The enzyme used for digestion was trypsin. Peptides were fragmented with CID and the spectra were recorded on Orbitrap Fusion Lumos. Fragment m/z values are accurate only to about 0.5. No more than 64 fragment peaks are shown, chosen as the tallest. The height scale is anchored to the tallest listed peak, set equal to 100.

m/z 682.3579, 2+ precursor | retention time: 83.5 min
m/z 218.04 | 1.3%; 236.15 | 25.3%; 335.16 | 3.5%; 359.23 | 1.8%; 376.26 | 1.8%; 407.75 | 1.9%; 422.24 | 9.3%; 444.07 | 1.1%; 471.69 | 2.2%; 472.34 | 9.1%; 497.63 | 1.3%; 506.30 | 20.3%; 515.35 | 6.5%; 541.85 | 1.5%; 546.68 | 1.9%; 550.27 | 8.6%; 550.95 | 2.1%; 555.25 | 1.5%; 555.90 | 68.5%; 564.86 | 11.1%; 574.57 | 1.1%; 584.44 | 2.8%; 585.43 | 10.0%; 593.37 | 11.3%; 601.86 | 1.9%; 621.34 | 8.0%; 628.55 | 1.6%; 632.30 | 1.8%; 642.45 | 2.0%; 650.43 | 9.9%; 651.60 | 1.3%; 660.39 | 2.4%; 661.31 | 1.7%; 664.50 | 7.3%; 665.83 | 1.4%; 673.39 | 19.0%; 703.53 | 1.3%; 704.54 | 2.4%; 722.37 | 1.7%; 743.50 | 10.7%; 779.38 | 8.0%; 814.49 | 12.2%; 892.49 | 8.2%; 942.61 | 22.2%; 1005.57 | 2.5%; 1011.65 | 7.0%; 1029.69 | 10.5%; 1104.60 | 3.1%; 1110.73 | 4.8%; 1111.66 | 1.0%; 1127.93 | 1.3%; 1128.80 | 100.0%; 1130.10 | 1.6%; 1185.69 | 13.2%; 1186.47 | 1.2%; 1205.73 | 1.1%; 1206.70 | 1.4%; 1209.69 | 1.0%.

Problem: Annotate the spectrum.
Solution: 236.15 = y2+ +GC[+57.0215], 335.16 = y3+ +V, 422.24 = y4+ +S, 550.27 = y5+ +Q, 621.34 = y6+ +A, 779.38 = y8+ +GT, 892.49 = y9+ +L, 1005.57 = y10+ +I, 472.34 = b2+ +[+229.1629]-EI, 585.43 = b3+ +L, 642.45 = b4+ +G, 743.50 = b5+ +T, 814.49 = b6+ +A, 942.61 = b7+ +Q, 1029.69 = b8+ +S, 1128.80 = b9+ +V, 1185.69 = b10+ +G, 1011.65 = b8-H2O+, 1110.73 = b9-H2O+, 673.39 = p-H2O++

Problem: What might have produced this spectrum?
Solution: [+229.1629]-EILGTAQSVGC[+57.0215] - very strong, 99%

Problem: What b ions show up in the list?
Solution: b2, b3, b4, b5, b6, b7, b8, b9 and b10.